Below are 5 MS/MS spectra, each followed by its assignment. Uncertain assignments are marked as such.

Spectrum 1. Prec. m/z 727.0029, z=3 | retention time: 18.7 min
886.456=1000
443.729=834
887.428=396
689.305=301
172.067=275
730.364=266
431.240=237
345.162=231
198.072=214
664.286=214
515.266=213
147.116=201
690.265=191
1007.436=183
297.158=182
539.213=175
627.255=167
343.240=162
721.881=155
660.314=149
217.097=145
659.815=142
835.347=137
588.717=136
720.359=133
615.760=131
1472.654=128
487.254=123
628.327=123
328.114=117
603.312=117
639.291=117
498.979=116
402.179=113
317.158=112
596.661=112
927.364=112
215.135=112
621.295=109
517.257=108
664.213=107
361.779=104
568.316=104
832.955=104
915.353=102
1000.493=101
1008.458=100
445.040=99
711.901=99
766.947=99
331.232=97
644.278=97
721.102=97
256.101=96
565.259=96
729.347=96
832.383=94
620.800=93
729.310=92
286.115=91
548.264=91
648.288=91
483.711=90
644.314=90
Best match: AVC[+71.0371]GLC[+71.0371]GNFNGNPDDDLALK via the M+1 peak, 85%
Ions assigned: 147.116 (y1), 286.115 (int(NGN)), 317.158 (a3), 328.114 (int(PDD)), 331.232 (y3), 345.162 (b3), 402.179 (b4), 443.729 (y8 2+), 515.266 (b5), 659.815 (y12 2+), 660.314 (y12 2+ isotope), 689.305 (b6), 832.383 (y15 2+), 886.456 (y8), 1000.493 (y9), 1007.436 (b9), 1472.654 (y14-NH3)

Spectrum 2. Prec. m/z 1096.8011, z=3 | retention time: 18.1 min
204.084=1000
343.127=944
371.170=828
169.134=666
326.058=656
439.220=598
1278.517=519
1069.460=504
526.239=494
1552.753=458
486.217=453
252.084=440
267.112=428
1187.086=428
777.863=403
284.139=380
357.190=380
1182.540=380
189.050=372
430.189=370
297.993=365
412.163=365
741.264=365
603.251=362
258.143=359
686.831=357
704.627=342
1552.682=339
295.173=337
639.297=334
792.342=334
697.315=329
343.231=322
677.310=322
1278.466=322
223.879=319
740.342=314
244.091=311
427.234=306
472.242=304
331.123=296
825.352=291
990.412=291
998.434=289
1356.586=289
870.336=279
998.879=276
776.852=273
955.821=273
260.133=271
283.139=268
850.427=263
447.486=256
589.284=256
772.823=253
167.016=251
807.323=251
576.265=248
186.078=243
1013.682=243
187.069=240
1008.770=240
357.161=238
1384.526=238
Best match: APSSSLGC[+71.0371]SEGC[+71.0371]GPQGC[+71.0371]PVC[+71.0371]LAEETEAYEK via the M+2 peak, 80% or APSSSLGC[+71.0371]SEGC[+71.0371]GPQ[+0.9840]GC[+71.0371]PVC[+71.0371]LAEETEAYEK via the M+1 peak, 5%
Ions assigned for the first candidate: 258.143 (y2-H2O), 283.139 (int(GPQ)), 371.170 (int(C[+71.0371]PV)), 430.189 (b5), 439.220 (y3), 526.239 (y9-H2O 2+), 639.297 (y5), 740.342 (y6), 776.852 (y13 2+), 990.412 (b10), 998.434 (y8), 1069.460 (y9), 1182.540 (y10), 1278.517 (b13), 1356.586 (y11), 1552.682 (y13)

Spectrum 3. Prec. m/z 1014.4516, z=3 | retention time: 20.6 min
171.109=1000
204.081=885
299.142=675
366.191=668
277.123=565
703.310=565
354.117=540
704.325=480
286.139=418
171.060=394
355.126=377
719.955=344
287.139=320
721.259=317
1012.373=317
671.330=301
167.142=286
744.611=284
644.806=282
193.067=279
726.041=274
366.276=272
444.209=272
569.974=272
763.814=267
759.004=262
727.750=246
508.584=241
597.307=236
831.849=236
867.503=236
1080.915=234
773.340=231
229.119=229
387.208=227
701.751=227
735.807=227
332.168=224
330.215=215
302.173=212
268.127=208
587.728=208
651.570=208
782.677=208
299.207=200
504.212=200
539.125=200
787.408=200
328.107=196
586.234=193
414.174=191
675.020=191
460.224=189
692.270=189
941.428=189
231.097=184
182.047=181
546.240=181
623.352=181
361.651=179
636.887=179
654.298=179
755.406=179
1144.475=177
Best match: none found

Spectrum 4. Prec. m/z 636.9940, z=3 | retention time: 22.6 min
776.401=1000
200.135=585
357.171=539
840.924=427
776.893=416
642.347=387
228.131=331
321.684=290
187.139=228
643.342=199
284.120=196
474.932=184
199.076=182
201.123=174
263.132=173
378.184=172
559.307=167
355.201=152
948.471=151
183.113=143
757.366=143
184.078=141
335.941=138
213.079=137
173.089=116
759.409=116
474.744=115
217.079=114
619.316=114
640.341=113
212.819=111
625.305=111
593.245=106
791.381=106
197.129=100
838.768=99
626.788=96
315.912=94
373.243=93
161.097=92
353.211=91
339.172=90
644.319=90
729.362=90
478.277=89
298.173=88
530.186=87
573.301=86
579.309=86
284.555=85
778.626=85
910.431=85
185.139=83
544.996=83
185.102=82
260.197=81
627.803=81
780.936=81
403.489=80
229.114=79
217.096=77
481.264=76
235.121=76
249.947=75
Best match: NLEPLDREAIDPALEGR via the M+1 peak, 60%
Ions assigned: 200.135 (a2), 228.131 (b2), 284.120 (int(DPA)), 357.171 (b3), 625.305 (b11-NH3 2+), 642.347 (y6), 757.366 (y7), 776.401 (y14 2+), 840.924 (y15 2+)

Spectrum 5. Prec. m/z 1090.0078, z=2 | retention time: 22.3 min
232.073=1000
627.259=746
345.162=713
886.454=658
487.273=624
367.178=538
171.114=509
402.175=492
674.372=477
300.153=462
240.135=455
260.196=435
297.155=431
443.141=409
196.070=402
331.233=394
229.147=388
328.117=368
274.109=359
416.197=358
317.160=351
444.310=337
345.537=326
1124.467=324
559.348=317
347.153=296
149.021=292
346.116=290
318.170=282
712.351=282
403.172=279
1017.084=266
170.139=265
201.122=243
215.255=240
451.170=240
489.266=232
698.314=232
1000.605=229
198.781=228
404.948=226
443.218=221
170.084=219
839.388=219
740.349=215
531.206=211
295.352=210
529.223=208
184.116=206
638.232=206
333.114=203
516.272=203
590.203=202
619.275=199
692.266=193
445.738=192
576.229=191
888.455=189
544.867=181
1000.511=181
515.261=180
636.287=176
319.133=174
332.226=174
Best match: AVC[+71.0371]GLC[+71.0371]GNFNGNPDDDLALK via the M+1 peak, 75% or AVC[+71.0371]GLC[+71.0371]GNFN[+0.9840]GNPDDDLALK, 10%
Ions assigned for the first candidate: 171.114 (b2), 260.196 (y2), 300.153 (int(DLA)), 317.160 (a3), 331.233 (y3), 345.162 (b3), 346.116 (int(C[+71.0371]GN)), 402.175 (b4), 443.141 (int(PDDD)), 444.310 (y4), 487.273 (a5), 515.261 (b5), 559.348 (y5), 627.259 (int(PDDDLA)), 674.372 (y6), 886.454 (y8), 1000.511 (y9)

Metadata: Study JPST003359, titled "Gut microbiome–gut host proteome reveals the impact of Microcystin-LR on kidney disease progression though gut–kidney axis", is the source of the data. The study asks how the cyanotoxin microcystin-LR affects chronic kidney disease progression through the gut–kidney axis, using gut microbiome and gut host proteome profiling. Animals were in four groups: control, microcystin-LR exposure, adenine-induced kidney disease, and adenine plus microcystin-LR, with repeat injections per animal. Proteolytic enzyme: trypsin.